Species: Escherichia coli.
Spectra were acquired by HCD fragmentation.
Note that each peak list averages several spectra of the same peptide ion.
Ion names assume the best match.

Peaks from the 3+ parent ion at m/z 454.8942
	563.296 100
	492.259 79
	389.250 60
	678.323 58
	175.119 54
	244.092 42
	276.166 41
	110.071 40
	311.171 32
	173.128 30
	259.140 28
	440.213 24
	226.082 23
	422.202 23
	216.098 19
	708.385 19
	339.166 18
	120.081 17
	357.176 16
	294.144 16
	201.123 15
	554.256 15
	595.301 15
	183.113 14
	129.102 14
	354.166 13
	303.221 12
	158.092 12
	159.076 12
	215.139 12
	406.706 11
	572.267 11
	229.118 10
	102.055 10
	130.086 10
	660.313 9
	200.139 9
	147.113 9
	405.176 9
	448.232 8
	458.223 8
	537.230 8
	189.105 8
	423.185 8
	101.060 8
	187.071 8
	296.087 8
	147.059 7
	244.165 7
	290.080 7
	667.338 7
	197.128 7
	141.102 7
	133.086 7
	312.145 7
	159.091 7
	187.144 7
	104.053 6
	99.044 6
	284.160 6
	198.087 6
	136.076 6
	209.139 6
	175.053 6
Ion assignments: 175.12 -> y1 +R, 276.17 -> y2 +T, 389.25 -> y3 +I, 492.26 -> y4 +C, 563.30 -> y5 +A, 678.32 -> y6 +D, 244.09 -> b2 +EN, 357.18 -> b3 +I, 458.22 -> b4 +T, 572.27 -> b5 +N, 158.09 -> y1-NH3, 259.14 -> y2-NH3, 660.31 -> y6-H2O, 226.08 -> b2-H2O, 339.17 -> b3-H2O, 440.21 -> b4-H2O, 554.26 -> b5-H2O, 667.34 -> b6-H2O, 102.06 -> a1, 216.10 -> a2, 147.06 -> int. AC-CO, 159.08 -> int. DA-CO, 175.05 -> int. AC, 187.07 -> int. DA, 187.14 -> int. IT-CO, 197.13 -> int. IT-H2O, 201.12 -> int. LD-CO, 215.14 -> int. IT, 229.12 -> int. LD, 290.08 -> int. DAC
Proposed peptide: ENITNLDACITR
Chance of being right: 99%
Runners-up: none found
Calculated monoisotopic mass: 1361.6609 Da
Bonds covered: 10 of 11
Protein match: PTS system glucose-specific EIICB component (ptsG, P69786)
Location: 413-424
Taxon: Escherichia coli
Order not shown by the fragments: E1-N2